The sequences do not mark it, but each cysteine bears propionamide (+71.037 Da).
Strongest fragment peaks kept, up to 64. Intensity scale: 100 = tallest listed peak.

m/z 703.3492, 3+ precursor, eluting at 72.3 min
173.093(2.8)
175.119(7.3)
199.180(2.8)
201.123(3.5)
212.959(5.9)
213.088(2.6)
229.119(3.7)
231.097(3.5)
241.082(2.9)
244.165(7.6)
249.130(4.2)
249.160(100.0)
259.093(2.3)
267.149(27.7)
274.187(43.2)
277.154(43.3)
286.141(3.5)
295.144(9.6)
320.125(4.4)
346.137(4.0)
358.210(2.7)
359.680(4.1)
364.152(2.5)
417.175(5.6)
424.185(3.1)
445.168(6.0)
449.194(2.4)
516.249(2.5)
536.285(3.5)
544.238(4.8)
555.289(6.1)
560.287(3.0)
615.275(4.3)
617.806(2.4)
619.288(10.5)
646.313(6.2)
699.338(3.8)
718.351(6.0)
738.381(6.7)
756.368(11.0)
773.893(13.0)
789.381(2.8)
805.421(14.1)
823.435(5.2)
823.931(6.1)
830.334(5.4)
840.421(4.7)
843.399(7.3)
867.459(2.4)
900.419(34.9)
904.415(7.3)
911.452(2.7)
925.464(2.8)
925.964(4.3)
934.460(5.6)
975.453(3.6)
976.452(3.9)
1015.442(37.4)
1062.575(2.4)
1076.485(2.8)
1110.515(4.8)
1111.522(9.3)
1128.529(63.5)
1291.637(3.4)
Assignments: 175.119 (y1 +R); 805.421 (y7); 934.460 (y8 +E); 1062.575 (y9 +K); 560.287 (y10(2+) +G); 617.806 (y11(2+) +D); 1291.637 (y12 +G); 646.313 (y12(2+)); 738.381 (y14(2+) +AL); 773.893 (y15(2+) +A); 823.435 (y16(2+) +V); 925.464 (y18(2+) +GF); 259.093 (b2 +EE); 241.082 (b2-H2O); 445.168 (b4-H2O); 544.238 (b5-H2O); 615.275 (b6-H2O); 756.368 (b15-H2O(2+)); 231.097 (a2); 823.931 (y16(2+) 13C); 925.964 (y18(2+) 13C)
Peptide: EEGFVAALGDGKEPEGIFSR - 99%
Modifications: none
Error: +1.7 ppm
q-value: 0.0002
From protein: Large ribosomal subunit protein bL20m (MRPL20, Q2TBR2)
Location: 125-144
Species: Bos taurus
Residues whose order the peaks leave open: G3-F4, A7-L8, P14-S19

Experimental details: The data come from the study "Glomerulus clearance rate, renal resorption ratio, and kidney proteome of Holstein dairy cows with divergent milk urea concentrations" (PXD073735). Sample organism: Bos taurus. Experimental condition: strain: German Holstein; material: kidney cortex and medulla; medium: total mixed ration, 15% crude protein. Protein digestion was performed with trypsin. The instrument used was Q Exactive HF.